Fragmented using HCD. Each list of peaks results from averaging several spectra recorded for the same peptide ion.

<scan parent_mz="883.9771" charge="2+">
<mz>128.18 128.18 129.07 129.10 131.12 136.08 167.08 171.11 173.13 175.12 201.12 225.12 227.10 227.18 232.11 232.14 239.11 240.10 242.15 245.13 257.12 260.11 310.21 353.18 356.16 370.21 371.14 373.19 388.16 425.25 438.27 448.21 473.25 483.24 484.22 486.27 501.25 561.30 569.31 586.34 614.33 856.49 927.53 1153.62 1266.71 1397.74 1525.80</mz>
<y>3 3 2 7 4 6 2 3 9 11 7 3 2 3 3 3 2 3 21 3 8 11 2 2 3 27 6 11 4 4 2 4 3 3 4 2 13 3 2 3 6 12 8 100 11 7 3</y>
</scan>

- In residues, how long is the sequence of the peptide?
  16 residues.

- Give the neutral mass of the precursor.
  That works out to 1765.940 Da: (m/z − 1.00728) × 2.

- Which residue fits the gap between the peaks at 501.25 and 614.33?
  gap=113.08; residue=leucine or isoleucine (L/I); residue mass=113.08

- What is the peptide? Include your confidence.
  {"LQQMLPEAPVVISEGR": "very high"}

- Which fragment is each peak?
  1153.62 [y11], 370.21 [b3], 242.15 [b2], 501.25 [b4], 856.49 [y8], 373.19 [internal-QML], 1266.71 [y12], 260.11 [internal-QM], 175.12 [y1], 173.13 [internal-IS-CO], 927.53 [y9], 257.12 [internal-QQ], 201.12 [internal-IS], 1397.74 [y13], 614.33 [b5], 484.22 [b4-NH3], 388.16 [internal-QQM], 448.21 [y4], 232.11 [internal-QM-CO], 561.30 [y5], 225.12 [b2-NH3], 232.14 [y2], 586.34 [a5], 483.24 [b4-H2O], 1525.80 [y14], 473.25 [a4], 245.13 [internal-ML], 353.18 [b3-NH3], 227.10 [internal-PE]

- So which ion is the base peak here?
  The ion y11 accounts for m/z 1153.62: the last 11 residues (PEAPVVISEGR), charge 1+.